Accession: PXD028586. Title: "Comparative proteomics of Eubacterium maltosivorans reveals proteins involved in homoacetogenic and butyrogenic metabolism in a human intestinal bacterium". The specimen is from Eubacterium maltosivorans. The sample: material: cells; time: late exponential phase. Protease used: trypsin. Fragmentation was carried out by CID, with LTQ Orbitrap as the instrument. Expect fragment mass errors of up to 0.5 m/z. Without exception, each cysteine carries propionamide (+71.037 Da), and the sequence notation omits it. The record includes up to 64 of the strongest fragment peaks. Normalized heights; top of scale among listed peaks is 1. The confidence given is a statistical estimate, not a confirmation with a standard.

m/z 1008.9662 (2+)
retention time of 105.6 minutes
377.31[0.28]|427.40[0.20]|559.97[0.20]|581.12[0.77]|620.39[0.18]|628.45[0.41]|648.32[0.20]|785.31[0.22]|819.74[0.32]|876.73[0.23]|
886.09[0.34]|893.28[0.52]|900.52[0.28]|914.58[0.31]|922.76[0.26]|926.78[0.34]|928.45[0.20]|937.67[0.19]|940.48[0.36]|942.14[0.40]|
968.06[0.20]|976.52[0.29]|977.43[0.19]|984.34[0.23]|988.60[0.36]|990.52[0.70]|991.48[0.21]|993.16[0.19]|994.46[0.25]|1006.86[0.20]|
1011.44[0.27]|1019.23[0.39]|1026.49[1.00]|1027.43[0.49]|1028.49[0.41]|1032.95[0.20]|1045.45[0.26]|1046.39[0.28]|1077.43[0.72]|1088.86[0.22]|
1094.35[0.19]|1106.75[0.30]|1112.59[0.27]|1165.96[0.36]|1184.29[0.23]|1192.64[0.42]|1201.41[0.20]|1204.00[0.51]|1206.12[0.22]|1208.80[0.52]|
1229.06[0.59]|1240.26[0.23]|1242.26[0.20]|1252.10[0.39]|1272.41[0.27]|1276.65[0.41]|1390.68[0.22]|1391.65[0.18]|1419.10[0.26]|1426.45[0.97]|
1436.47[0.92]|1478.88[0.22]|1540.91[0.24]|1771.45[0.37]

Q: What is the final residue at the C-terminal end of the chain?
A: It is lysine (K).

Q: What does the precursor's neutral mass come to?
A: 2015.918 Da, calculated as (m/z − 1.00728) × 2.

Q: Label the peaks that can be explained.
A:
581.12 y5+
893.28 y8+ +QLA
1077.43 y10+ +AI
1426.45 y13+ +GYE
1011.44 b9+
1436.47 b13+
1771.45 b16+ +YGD
993.16 b9-H2O+

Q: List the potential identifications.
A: NM[Oxidation]DVDGYEAIQLAYGDVK, probability 0.99

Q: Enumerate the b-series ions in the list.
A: b9, b13 and b16.

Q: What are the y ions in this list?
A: y5, y8, y10 and y13.

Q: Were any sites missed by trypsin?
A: None.

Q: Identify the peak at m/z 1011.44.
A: m/z 1011.44 is identified as b9+, representing the first 9 residues (NMDVDGYEA), charge 1+.